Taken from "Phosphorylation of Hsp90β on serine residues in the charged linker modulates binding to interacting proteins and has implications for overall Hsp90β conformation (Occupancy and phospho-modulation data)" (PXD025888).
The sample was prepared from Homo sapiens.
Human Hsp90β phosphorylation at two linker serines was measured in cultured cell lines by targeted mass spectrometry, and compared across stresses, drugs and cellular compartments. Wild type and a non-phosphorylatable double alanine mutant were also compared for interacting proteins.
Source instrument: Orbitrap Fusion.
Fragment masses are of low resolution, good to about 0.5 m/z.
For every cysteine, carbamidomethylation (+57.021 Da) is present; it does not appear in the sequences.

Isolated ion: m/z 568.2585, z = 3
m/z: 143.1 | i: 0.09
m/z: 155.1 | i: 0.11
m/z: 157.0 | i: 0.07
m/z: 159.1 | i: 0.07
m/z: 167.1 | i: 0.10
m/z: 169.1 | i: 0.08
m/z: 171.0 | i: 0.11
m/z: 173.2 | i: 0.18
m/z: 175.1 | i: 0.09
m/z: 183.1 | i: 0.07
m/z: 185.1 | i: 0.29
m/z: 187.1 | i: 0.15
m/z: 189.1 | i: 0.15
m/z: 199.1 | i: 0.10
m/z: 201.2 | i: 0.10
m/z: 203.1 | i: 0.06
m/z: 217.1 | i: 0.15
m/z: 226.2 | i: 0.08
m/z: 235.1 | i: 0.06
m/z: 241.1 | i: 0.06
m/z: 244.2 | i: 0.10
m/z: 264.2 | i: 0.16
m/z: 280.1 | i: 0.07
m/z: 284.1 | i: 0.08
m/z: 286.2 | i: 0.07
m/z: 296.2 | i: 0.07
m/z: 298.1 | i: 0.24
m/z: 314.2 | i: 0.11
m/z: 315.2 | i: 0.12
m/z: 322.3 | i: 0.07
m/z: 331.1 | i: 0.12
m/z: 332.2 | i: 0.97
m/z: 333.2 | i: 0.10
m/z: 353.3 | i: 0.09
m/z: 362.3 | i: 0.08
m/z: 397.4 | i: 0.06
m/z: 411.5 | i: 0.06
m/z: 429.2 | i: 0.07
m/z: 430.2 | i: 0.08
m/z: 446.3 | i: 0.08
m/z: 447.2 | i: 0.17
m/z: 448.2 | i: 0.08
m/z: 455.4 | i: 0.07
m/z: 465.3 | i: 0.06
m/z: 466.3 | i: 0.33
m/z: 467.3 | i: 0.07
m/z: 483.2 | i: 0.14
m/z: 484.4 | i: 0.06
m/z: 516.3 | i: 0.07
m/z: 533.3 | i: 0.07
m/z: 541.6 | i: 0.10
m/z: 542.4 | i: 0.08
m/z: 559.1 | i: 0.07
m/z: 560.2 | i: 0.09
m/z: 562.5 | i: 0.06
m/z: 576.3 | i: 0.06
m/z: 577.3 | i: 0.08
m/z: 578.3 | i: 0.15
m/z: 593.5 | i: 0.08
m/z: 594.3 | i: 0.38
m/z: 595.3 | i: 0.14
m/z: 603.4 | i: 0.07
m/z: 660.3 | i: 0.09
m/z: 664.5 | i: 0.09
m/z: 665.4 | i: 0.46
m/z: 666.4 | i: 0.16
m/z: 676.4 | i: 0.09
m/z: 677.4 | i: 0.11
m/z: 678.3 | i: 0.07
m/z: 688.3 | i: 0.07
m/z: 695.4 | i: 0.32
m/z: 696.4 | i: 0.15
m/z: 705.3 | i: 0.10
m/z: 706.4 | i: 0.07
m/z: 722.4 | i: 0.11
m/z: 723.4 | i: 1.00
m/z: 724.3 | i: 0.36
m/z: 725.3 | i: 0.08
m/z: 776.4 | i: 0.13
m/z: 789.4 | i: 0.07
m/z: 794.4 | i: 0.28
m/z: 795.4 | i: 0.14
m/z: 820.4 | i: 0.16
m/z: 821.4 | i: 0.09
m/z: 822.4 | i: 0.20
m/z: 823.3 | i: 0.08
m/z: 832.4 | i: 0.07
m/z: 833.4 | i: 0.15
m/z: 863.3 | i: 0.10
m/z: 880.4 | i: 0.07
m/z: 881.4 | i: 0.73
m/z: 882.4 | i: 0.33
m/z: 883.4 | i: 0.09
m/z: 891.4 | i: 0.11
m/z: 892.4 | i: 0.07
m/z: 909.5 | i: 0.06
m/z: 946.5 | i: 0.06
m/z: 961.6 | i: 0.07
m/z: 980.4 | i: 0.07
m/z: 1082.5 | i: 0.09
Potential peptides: {"R(+10.01)PSDQEVSESMDFR(+10.01)": "99%"}
Mods: a heavy SILAC label on R1 and a heavy SILAC label on R14
Theoretical neutral mass: 1701.7531 Da
Bonds covered: 11 of 13
Organism: Homo sapiens
Measured neutral mass: 1701.754 Da
Order not fixed by the main ion series: R1-P2, S3-D4
Matched peaks:
mz,ion
185.1,y1
264.2,b2
314.2,y2-H2O
315.2,y2-NH3
332.2,y2
362.3,b6^2
429.2,y3-H2O
430.2,y3-NH3
447.2,y3
455.4,b8^2
466.3,b4
467.3,b4 iso1
560.2,y4-H2O
576.3,b5-H2O
577.3,b5-NH3
578.3,y4
594.3,b5
595.3,b5 iso1
665.4,y5
666.4,y5 iso1
695.4,a6
705.3,b6-H2O
723.4,b6
724.3,b6 iso1
794.4,y6
795.4,y6 iso1
822.4,b7
823.3,b7 iso1
881.4,y7
882.4,y7 iso1
891.4,b8-H2O
909.5,b8
980.4,y8